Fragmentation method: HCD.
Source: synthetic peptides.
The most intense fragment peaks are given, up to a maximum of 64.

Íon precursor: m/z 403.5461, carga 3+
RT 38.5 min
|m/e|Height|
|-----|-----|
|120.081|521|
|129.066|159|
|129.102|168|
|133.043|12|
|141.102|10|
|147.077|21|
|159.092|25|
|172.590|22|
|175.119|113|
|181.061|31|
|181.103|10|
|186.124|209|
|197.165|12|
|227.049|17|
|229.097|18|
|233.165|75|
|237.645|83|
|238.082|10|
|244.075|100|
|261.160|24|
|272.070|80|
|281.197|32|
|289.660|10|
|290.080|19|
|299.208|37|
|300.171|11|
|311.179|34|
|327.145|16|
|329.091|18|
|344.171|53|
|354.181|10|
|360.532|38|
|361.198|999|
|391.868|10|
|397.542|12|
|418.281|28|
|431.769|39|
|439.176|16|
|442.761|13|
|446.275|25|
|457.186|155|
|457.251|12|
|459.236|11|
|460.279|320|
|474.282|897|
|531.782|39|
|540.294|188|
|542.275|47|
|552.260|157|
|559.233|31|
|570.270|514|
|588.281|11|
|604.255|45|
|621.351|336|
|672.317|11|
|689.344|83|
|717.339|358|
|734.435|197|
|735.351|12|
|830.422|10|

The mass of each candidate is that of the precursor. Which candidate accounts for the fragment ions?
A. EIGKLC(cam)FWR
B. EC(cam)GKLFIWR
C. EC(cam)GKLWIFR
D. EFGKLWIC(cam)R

The answer is B. In terms of matched b and y ions, the counts are 4 for A, 14 for B, 9 for C and 2 for D.

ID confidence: near certain
Peak assignments:
y1 175.119
y2 361.198
y2²⁺ 181.103
y3 474.282
y3²⁺ 237.645
y4 621.351
y4²⁺ 311.179
y5 734.435
y6²⁺ 431.769
y7²⁺ 460.279
y8²⁺ 540.294
y8³⁺ 360.532
b2 290.080
b5 588.281
b6 735.351
y2-NH3 344.171
y2-NH3²⁺ 172.590
y3-NH3 457.251
y8-NH3²⁺ 531.782
b2-H2O 272.070
b3-H2O 329.091
b4-H2O 457.186
b4-H2O²⁺ 229.097
b5-H2O 570.270
b6-H2O 717.339
b7-H2O 830.422
prec-H2O³⁺ 397.542
int. GK 186.124
int. LF-CO 233.165
int. LF 261.160
int. GKL 299.208
int. IW 300.171
int. GKLF 446.275
int. C(cam)GKL 459.236
imm F 120.081
imm C(cam) 133.043
imm W 159.092